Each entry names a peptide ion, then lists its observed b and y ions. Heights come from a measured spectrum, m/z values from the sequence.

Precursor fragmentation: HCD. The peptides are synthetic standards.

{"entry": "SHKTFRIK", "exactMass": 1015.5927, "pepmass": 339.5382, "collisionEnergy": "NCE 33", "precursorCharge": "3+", "msms": [[147.113, 44.1, "y1"], [177.100, 3.2, "b3²⁺"], [225.098, 75.3, "b2"], [260.197, 7.5, "y2"], [353.193, 3.2, "b3"], [379.209, 9.7, "b6²⁺"], [396.758, 7.5, "y6²⁺"], [416.298, 16.1, "y3"], [465.288, 7.5, "y7²⁺"], [563.366, 43.0, "y4"], [664.414, 100.0, "y5"], [792.509, 14.0, "y6"]]}

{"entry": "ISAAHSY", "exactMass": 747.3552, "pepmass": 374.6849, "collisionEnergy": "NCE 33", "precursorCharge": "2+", "msms": [[182.081, 15.0, "y1"], [201.123, 23.0, "b2"], [269.113, 11.0, "y2"], [406.172, 100.0, "y3"], [477.209, 24.0, "y4"], [548.246, 24.0, "y5"], [635.278, 100.0, "y6"]]}

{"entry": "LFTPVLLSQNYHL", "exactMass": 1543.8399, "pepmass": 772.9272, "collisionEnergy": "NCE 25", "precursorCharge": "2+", "msms": [[261.160, 52.0, "b2"], [269.161, 7.0, "y2"], [362.207, 36.0, "b3"], [432.224, 2.0, "y3"], [543.801, 1.0, "y9²⁺"], [546.267, 5.0, "y4"], [558.329, 7.0, "b5"], [592.327, 100.0, "y10²⁺"], [642.851, 65.0, "y11²⁺"], [671.413, 9.0, "b6"], [674.326, 7.0, "y5"], [707.380, 6.0, "b12²⁺"], [761.358, 42.0, "y6"], [784.497, 6.0, "b7"], [874.442, 31.0, "y7"], [987.526, 29.0, "y8"], [1086.594, 9.0, "y9"], [1183.647, 67.0, "y10"], [1284.695, 16.0, "y11"]]}

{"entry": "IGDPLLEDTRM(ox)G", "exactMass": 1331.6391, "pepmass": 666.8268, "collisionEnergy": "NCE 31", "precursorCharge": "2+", "msms": [[171.113, 10.0, "b2"], [223.075, 3.0, "y2"], [286.140, 32.0, "b3"], [379.176, 3.0, "y3"], [383.193, 15.0, "b4"], [480.223, 32.0, "y4"], [496.277, 27.0, "b5"], [524.261, 100.0, "y9²⁺"], [581.774, 6.0, "y10²⁺"], [595.250, 26.0, "y5"], [609.361, 16.0, "b6"], [724.293, 68.0, "y6"], [738.403, 6.0, "b7"], [837.377, 70.0, "y7"], [853.430, 3.0, "b8"], [950.461, 20.0, "y8"], [1047.514, 35.0, "y9"], [1162.541, 5.0, "y10"], [1219.562, 14.0, "y11"]]}

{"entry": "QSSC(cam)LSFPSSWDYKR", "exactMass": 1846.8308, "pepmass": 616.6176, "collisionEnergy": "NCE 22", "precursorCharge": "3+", "msms": [[216.098, 7.0, "b2"], [303.130, 5.0, "b3"], [466.277, 1.0, "y3"], [519.754, 61.0, "y8²⁺"], [581.304, 2.0, "y4"], [593.288, 40.0, "y9²⁺"], [636.804, 100.0, "y10²⁺"], [693.346, 34.0, "y11²⁺"], [767.383, 2.0, "y5"], [773.361, 9.0, "y12²⁺"], [810.345, 1.0, "b7"], [816.877, 22.0, "y13²⁺"], [854.416, 2.0, "y6"], [860.393, 11.0, "y14²⁺"], [941.448, 3.0, "y7"], [1038.500, 11.0, "y8"]]}

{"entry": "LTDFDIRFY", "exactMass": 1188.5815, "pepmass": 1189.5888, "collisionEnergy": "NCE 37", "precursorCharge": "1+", "msms": [[182.081, 2.0, "y1"], [215.139, 7.0, "b2"], [329.150, 13.0, "y2"], [330.166, 13.0, "b3"], [477.234, 2.0, "b4"], [485.251, 11.0, "y3"], [592.261, 16.0, "b5"], [598.335, 100.0, "y4"], [713.362, 2.0, "y5"], [860.430, 15.0, "y6"], [861.446, 6.0, "b7"], [1008.515, 1.0, "b8"]]}

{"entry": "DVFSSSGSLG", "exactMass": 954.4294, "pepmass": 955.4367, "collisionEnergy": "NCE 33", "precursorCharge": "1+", "msms": [[189.123, 12.0, "y2"], [215.103, 100.0, "b2"], [276.155, 4.0, "y3"], [333.177, 4.0, "y4"], [362.171, 91.0, "b3"], [420.209, 10.0, "y5"], [449.203, 48.0, "b4"], [507.241, 7.0, "y6"], [536.235, 5.0, "b5"], [594.273, 5.0, "y7"], [623.267, 6.0, "b6"], [680.289, 7.0, "b7"], [767.321, 9.0, "b8"]]}

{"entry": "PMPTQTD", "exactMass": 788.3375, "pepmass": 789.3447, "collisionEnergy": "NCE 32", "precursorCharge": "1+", "msms": [[134.045, 8.0, "y1"], [229.101, 19.0, "b2"], [363.151, 16.0, "y3"], [427.201, 6.0, "b4"], [464.199, 7.0, "y4"], [555.260, 4.0, "b5"], [561.251, 100.0, "y5"], [656.307, 7.0, "b6"], [692.292, 15.0, "y6"]]}

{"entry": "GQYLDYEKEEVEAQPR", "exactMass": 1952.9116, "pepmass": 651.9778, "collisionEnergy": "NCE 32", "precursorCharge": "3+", "msms": [[175.119, 4.0, "y1"], [186.087, 100.0, "b2"], [272.172, 28.0, "y2"], [349.151, 31.0, "b3"], [400.230, 12.0, "y3"], [462.235, 1.0, "b4"], [471.267, 39.0, "y4"], [543.283, 22.0, "y9²⁺"], [577.262, 2.0, "b5"], [600.310, 55.0, "y5"], [607.804, 9.0, "y10²⁺"], [689.336, 27.0, "y11²⁺"], [699.378, 33.0, "y6"], [746.849, 55.0, "y12²⁺"], [803.391, 47.0, "y13²⁺"], [828.421, 32.0, "y7"], [869.368, 2.0, "b7"], [884.923, 74.0, "y14²⁺"], [957.464, 47.0, "y8"], [1085.559, 22.0, "y9"], [1126.505, 2.0, "b9"], [1214.601, 8.0, "y10"], [1255.548, 5.0, "b10"], [1377.664, 2.0, "y11"], [1492.691, 3.0, "y12"]]}

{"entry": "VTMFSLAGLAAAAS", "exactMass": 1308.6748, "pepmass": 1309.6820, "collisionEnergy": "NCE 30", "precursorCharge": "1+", "msms": [[201.123, 22.0, "b2"], [332.164, 17.6, "b3"], [390.198, 6.6, "y5"], [479.232, 48.3, "b4"], [679.348, 36.3, "b6"], [750.385, 64.8, "b7"], [807.407, 100.0, "b8"], [920.491, 69.2, "b9"], [991.528, 65.9, "b10"], [1062.565, 38.5, "b11"], [1133.602, 11.0, "b12"]]}

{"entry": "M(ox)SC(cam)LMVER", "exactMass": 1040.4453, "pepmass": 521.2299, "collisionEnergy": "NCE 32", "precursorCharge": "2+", "msms": [[175.119, 30.0, "y1"], [235.075, 20.0, "b2"], [304.162, 25.0, "y2"], [395.105, 20.0, "b3"], [403.230, 51.0, "y3"], [404.196, 2.0, "y6²⁺"], [508.189, 2.0, "b4"], [534.270, 100.0, "y4"], [647.354, 70.0, "y5"], [807.385, 69.0, "y6"], [894.417, 46.0, "y7"]]}

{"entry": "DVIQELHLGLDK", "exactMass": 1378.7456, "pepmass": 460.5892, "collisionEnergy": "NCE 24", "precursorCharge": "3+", "msms": [[147.113, 2.0, "y1"], [215.103, 18.0, "b2"], [262.140, 3.0, "y2"], [328.187, 2.0, "b3"], [341.698, 1.0, "y6²⁺"], [398.240, 2.0, "y7²⁺"], [432.245, 3.0, "y4"], [462.761, 5.0, "y8²⁺"], [526.790, 21.0, "y9²⁺"], [545.329, 3.0, "y5"], [583.332, 100.0, "y10²⁺"], [682.388, 4.0, "y6"], [795.472, 4.0, "y7"], [924.515, 9.0, "y8"], [1052.573, 1.0, "y9"]]}

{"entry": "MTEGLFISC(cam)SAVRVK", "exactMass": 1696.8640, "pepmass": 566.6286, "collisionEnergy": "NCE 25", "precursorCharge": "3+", "msms": [[147.113, 2.0, "y1"], [233.095, 22.0, "b2"], [362.138, 1.0, "b3"], [402.282, 3.0, "y3"], [410.229, 2.0, "y7²⁺"], [419.159, 1.0, "b4"], [453.745, 6.0, "y8²⁺"], [501.351, 2.0, "y4"], [510.287, 7.0, "y9²⁺"], [532.244, 1.0, "b5"], [572.388, 3.0, "y5"], [583.821, 18.0, "y10²⁺"], [640.363, 6.0, "y11²⁺"], [659.420, 6.0, "y6"], [668.874, 43.0, "y12²⁺"], [679.312, 2.0, "b6"], [733.395, 100.0, "y13²⁺"], [783.919, 91.0, "y14²⁺"], [819.451, 4.0, "y7"], [906.483, 11.0, "y8"], [1019.567, 4.0, "y9"], [1166.635, 2.0, "y10"]]}